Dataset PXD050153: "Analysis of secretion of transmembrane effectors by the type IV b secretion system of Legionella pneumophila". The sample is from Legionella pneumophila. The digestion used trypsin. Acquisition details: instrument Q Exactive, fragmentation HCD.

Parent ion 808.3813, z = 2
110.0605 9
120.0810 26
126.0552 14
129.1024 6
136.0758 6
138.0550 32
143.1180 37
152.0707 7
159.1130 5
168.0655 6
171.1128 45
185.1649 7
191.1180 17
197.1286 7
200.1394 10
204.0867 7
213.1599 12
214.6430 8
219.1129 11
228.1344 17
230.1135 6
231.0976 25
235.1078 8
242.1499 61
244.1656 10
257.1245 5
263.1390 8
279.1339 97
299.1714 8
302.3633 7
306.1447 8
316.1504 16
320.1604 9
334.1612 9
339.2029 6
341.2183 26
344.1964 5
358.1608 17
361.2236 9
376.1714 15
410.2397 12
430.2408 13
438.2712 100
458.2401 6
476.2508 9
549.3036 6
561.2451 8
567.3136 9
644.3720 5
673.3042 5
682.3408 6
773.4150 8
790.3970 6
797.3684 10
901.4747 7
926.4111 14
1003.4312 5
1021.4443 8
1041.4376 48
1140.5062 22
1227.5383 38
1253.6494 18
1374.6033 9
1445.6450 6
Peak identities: 438.2712 (y4), 242.1499 (b3), 1041.4376 (y9), 171.1128 (b2), 1227.5383 (y11), 143.1180 (a2), 341.2183 (y3), 120.0810 (immonium F), 1140.5062 (y10), 191.1180 (internal-AF-28), 926.4111 (y8), 219.1129 (internal-AF), 797.3684 (y7), 244.1656 (y2), 1374.6033 (y12), 476.2508 (b5), 567.3136 (y5), 235.1078 (internal-FS), 306.1447 (internal-AFS), 129.1024 (y1-18), 682.3408 (y6), 549.3036 (y5-18), 1445.6450 (y13), 458.2401 (b5-18)
Leading candidate: GIAFSVDEDDEPPPK
P(correct): 99%
Share of listed intensity explained: 53%
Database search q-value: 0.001
Observed mass: 1614.748 Da
Stretches of unproven order: G1-I2, P14-K15